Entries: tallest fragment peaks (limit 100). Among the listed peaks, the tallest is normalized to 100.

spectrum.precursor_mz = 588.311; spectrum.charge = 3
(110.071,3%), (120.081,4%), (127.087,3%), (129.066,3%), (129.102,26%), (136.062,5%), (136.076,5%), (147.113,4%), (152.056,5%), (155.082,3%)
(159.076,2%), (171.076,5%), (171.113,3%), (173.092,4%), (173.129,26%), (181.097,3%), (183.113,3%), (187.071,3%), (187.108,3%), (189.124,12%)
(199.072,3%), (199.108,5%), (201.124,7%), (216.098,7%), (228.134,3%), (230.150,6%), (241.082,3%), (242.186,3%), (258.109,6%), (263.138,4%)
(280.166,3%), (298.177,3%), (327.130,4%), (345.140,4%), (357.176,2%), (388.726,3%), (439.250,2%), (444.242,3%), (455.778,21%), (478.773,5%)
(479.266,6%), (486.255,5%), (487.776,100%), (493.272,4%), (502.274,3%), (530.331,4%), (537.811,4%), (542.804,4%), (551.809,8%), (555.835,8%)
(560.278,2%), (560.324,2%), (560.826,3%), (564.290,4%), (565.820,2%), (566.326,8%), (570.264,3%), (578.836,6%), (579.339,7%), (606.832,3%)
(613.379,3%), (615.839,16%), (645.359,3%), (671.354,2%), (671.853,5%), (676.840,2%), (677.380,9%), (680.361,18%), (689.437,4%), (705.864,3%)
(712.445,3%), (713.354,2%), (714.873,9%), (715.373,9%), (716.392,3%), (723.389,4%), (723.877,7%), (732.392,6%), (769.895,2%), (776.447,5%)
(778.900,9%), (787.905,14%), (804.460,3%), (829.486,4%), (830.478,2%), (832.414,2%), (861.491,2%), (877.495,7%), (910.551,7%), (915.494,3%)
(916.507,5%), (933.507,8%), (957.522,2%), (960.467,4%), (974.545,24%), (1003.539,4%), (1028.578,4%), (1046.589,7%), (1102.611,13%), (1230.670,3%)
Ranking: {"TKTAKDALSSVQESQVA": "99%"}
Chemical formula: C73H127N21O29; Intensity explained: 28%; Backbone bonds with an ion: 12 of 16; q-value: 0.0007; Source protein: Apolipoprotein C-III (APOC3, P02656); Protein positions: 40-56; Observed mass: 1761.911 Da; Stretches of unproven order: T1-K2, T3-K5, V16-A17
Labelled peaks:
680.361: b13++
615.839: b12++
787.905: b15++
1102.611: b11+
189.124: y2+
714.873: b14-H2O++
715.373: b14-H2O++ isotope
778.900: b15-H2O++
551.809: b11++
723.877: b14++
230.150: b2+
916.507: b9+
671.853: b13-NH3++
542.804: b11-H2O++
829.486: b8+
1003.539: b10+
493.272: b10-H2O++
327.130: internal QES-H2O
530.331: b5+
345.140: internal QES
1230.670: b12+
502.274: b10++
171.113: y2-H2O+
606.832: b12-H2O++
645.359: b6+
716.392: b7+
671.354: b13-H2O++
357.176: internal VQE

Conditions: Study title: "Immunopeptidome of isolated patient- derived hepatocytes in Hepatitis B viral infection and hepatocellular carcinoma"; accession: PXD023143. Species of origin: Homo sapiens. Sample conditions: extract: HLA-I bound peptides (immunoprecipitation). No enzymatic digestion preceded the measurement of these peptides. Peptides were fragmented with HCD and the spectra were recorded on Orbitrap Fusion Lumos.